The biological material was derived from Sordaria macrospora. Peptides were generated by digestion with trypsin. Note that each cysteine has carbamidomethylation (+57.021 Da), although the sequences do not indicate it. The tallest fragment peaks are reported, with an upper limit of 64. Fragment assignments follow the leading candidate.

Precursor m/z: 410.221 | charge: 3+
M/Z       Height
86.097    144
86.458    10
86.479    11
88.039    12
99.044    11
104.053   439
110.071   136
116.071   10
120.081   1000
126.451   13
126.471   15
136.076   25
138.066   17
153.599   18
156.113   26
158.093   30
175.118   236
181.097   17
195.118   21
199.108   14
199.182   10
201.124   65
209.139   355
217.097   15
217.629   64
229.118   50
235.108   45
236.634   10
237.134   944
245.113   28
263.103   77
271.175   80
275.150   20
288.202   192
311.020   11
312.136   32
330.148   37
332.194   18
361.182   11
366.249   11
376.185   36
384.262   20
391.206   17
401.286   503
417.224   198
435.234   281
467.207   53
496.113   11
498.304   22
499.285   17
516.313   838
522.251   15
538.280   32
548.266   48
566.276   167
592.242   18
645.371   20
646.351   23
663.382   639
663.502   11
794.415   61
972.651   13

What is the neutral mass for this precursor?
1227.641 Da, which is the difference m/z − 1.00728 multiplied by 3.

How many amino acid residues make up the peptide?
Number of residues: 10.

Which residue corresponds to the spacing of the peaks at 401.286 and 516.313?
The match is aspartate (D): gap 115.027, residue mass 115.027.

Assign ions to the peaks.
86.097 [imm. L/I] | 88.039 [imm. D] | 104.053 [imm. M] | 110.071 [imm. H] | 120.081 [imm. F] | 158.093 [y1-17] | 175.118 [y1] | 181.097 [int(PT-18)] | 199.108 [int(PT)] | 201.124 [int(DL-28)] | 209.139 [a2] | 229.118 [int(DL)] | 235.108 [int(FD-28)] | 237.134 [b2] | 263.103 [int(FD)] | 271.175 [y2-17] | 288.202 [y2] | 312.136 [int(PTM-18)] | 330.148 [int(PTM)] | 332.194 [y5(2+)] | 376.185 [int(FDL)] | 384.262 [y3-17] | 401.286 [y3] | 417.224 [b4-18] | 435.234 [b4] | 498.304 [y4-18] | 499.285 [y4-17] | 516.313 [y4] | 538.280 [a5] | 548.266 [b5-18] | 566.276 [b5] | 592.242 [int(PTMFD)] | 645.371 [y5-18] | 646.351 [y5-17] | 663.382 [y5] | 794.415 [y6]

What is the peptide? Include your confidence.
HVPTMFDLLR
Probability correct: 99%
Could also be: nothing close

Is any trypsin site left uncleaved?
Count: 0.

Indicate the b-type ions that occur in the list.
b2, b4 and b5.

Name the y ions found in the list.
y1, y2, y3, y4, y5 and y6.

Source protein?
Presequence protease, mitochondrial (SMACR_03968, A0A8S9A362), residues 668 to 677.